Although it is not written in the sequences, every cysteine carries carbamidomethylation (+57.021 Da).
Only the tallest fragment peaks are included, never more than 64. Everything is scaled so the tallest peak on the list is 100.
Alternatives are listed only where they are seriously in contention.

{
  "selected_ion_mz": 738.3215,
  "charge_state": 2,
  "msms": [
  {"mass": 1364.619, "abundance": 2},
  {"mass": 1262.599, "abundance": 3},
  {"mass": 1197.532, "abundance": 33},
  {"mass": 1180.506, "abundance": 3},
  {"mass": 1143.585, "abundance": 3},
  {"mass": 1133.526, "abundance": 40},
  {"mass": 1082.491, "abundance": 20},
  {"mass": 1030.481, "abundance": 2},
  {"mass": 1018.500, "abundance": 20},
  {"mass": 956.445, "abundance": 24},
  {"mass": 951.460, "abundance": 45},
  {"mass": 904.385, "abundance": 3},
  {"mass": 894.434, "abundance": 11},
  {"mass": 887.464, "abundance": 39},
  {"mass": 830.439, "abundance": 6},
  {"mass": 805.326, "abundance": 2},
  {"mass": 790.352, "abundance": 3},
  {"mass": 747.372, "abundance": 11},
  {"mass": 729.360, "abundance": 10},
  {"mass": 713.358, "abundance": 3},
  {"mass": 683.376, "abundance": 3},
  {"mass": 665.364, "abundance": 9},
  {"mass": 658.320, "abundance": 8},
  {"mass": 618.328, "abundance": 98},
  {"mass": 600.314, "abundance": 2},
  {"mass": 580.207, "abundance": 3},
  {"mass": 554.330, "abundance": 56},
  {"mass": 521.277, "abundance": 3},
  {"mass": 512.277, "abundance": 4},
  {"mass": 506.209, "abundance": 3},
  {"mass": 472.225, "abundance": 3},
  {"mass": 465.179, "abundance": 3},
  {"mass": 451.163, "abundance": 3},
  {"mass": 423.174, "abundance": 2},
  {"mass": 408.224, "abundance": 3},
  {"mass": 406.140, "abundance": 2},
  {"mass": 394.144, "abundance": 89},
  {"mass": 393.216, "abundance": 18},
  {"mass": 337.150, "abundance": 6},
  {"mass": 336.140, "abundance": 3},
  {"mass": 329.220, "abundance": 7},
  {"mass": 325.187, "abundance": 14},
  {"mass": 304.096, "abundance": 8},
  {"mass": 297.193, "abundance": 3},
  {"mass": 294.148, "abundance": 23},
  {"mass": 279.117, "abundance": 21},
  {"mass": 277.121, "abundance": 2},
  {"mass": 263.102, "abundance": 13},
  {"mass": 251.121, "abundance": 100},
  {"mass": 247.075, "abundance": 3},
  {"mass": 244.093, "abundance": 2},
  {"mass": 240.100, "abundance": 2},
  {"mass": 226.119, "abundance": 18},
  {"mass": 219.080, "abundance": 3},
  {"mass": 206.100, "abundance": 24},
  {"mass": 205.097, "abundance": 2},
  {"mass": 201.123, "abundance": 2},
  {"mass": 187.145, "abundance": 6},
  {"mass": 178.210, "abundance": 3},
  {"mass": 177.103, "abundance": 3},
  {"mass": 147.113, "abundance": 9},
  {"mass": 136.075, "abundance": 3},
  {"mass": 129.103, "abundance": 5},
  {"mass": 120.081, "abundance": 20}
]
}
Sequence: MFDMGFEPQVM(ox)K, probability 99%
Calculated mass: 1474.6295 Da
Share of listed intensity explained: 83%
Bonds covered: 10 of 11
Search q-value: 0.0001
Observed mass: 1474.628 Da
Residues whose order the peaks leave open: M1-F2
Interpreted peaks:
120.081: imm(F)
129.103: y1-H2O
147.113: y1
177.103: int GF-CO
205.097: int GF
219.080: int DM-CO
226.119: int PQ
247.075: int DM
251.121: a2
263.102: int FD
277.121: y2-NH3
279.117: b2
294.148: y2
304.096: int DMG
325.187: int PQV
329.220: y3-CH4SO
336.140: int MGF
393.216: y3
394.144: b3
451.163: int FDMG
465.179: int MGFE
472.225: int PQVM(ox)
521.277: y4
554.330: y5-CH4SO
618.328: y5
683.376: y6-CH4SO
729.360: y6-H2O
747.372: y6
830.439: y7-CH4SO
887.464: y8-CH4SO
894.434: y7
951.460: y8
1018.500: y9-CH4SO
1133.526: y10-CH4SO
1180.506: y10-NH3
1197.532: y10

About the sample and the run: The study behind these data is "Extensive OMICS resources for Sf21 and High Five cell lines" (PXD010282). Organisms in this study: Spodoptera frugiperda and Trichoplusia ni. Proteins were digested with trypsin. Peaks come from MaxQuant's processed lists, in which most multiply charged fragments are given as 1+.